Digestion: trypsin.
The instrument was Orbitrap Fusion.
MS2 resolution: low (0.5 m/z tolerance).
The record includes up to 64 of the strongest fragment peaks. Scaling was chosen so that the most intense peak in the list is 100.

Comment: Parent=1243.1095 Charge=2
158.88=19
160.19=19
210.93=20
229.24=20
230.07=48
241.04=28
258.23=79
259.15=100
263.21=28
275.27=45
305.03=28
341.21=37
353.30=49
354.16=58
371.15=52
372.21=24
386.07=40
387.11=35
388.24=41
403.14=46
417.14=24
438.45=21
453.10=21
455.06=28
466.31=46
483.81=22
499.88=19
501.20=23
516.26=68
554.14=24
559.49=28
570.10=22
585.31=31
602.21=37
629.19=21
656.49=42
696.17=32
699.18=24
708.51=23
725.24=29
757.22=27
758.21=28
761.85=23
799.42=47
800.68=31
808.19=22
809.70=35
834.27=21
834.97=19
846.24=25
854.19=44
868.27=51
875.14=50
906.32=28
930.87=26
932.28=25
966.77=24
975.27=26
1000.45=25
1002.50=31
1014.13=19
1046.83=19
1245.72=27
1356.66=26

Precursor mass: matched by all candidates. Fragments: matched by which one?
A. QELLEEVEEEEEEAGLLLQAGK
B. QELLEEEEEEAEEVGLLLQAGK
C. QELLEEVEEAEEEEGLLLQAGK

(B)
Tally of matched b and y ions: 9 for A, 11 for B and 9 for C.

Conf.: 0.99
Peaks accounted for:
a2 230.07
b2-NH3 241.04
y3 275.27
b3-NH3 354.16
b3 371.15
y4 403.14
b4-H2O 466.31
y5 516.26
a5 585.31
b6-NH3 725.24
y8 799.42
b8 1000.45
y13 1356.66